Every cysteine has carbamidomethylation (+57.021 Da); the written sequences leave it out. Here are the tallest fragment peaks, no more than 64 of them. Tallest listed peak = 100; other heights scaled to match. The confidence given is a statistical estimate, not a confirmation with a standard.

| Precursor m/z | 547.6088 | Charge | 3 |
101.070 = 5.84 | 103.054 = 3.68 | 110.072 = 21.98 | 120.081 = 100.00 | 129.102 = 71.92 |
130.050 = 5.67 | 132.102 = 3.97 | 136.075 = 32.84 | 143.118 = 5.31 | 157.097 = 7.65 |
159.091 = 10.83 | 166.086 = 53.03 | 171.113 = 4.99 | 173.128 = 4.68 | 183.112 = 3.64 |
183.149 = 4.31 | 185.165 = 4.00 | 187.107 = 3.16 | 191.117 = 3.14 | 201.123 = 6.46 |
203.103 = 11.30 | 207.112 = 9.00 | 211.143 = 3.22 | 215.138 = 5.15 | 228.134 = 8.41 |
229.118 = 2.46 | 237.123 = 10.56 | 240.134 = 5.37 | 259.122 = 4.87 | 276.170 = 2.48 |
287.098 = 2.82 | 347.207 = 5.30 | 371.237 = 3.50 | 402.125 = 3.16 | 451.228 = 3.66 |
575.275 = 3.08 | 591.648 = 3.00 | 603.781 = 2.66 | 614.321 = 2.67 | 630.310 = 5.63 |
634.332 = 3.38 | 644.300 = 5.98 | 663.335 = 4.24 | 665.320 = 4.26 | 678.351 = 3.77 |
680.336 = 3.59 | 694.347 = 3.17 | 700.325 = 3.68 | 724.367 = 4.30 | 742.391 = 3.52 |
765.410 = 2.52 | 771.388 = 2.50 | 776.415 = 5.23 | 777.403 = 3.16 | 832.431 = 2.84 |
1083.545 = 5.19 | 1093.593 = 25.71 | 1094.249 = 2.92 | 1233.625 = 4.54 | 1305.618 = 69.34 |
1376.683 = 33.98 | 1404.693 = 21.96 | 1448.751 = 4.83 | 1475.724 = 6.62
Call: VGAFKCLKDGGGDVAF (0.99)
Modifications: only the fixed ones; Monoisotopic mass: 1639.8028 Da; Error: +1.1 ppm; Share of listed intensity explained: 57%; Backbone bonds with an ion: 8 of 15; Protein's organism: Mus musculus; Observed mass: 1639.805 Da; Order taken from the database: F4-C6, K8-D13
Fragment annotation:
101.070 = 5.84 [n/a] | 103.054 = 3.68 [n/a] | 110.072 = 21.98 [n/a] | 120.081 = 100.00 [imm. F] | 129.102 = 71.92 [a2+] |
130.050 = 5.67 [n/a] | 132.102 = 3.97 [n/a] | 136.075 = 32.84 [n/a] | 143.118 = 5.31 [VA-CO internal] | 157.097 = 7.65 [b2+] |
159.091 = 10.83 [n/a] | 166.086 = 53.03 [y1+] | 171.113 = 4.99 [VA internal] | 173.128 = 4.68 [n/a] | 183.112 = 3.64 [n/a] |
183.149 = 4.31 [n/a] | 185.165 = 4.00 [n/a] | 187.107 = 3.16 [n/a] | 191.117 = 3.14 [n/a] | 201.123 = 6.46 [n/a] |
203.103 = 11.30 [n/a] | 207.112 = 9.00 [n/a] | 211.143 = 3.22 [n/a] | 215.138 = 5.15 [n/a] | 228.134 = 8.41 [b3+] |
229.118 = 2.46 [n/a] | 237.123 = 10.56 [y2+] | 240.134 = 5.37 [n/a] | 259.122 = 4.87 [n/a] | 276.170 = 2.48 [FK internal] |
287.098 = 2.82 [DGGG internal] | 347.207 = 5.30 [AFK internal] | 371.237 = 3.50 [n/a] | 402.125 = 3.16 [n/a] | 451.228 = 3.66 [n/a] |
575.275 = 3.08 [n/a] | 591.648 = 3.00 [n/a] | 603.781 = 2.66 [n/a] | 614.321 = 2.67 [n/a] | 630.310 = 5.63 [n/a] |
634.332 = 3.38 [n/a] | 644.300 = 5.98 [b13-H2O++] | 663.335 = 4.24 [b6+] | 665.320 = 4.26 [n/a] | 678.351 = 3.77 [n/a] |
680.336 = 3.59 [n/a] | 694.347 = 3.17 [b14-NH3++] | 700.325 = 3.68 [n/a] | 724.367 = 4.30 [n/a] | 742.391 = 3.52 [n/a] |
765.410 = 2.52 [n/a] | 771.388 = 2.50 [y15++] | 776.415 = 5.23 [b7+] | 777.403 = 3.16 [n/a] | 832.431 = 2.84 [n/a] |
1083.545 = 5.19 [n/a] | 1093.593 = 25.71 [n/a] | 1094.249 = 2.92 [n/a] | 1233.625 = 4.54 [n/a] | 1305.618 = 69.34 [b13+] |
1376.683 = 33.98 [n/a] | 1404.693 = 21.96 [b14+] | 1448.751 = 4.83 [n/a] | 1475.724 = 6.62 [b15+]

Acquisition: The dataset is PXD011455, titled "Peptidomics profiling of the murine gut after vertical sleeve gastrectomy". Source organism: Mus musculus. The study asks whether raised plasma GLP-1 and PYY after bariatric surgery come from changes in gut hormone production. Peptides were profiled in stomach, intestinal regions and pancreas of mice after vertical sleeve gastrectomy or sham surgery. Experimental condition: extract: 80% acetonitrile supernatant, HLB solid phase extraction, reduced and alkylated peptides. Keep in mind that nobody digested this sample with a protease before measuring it. The instrument was Q Exactive.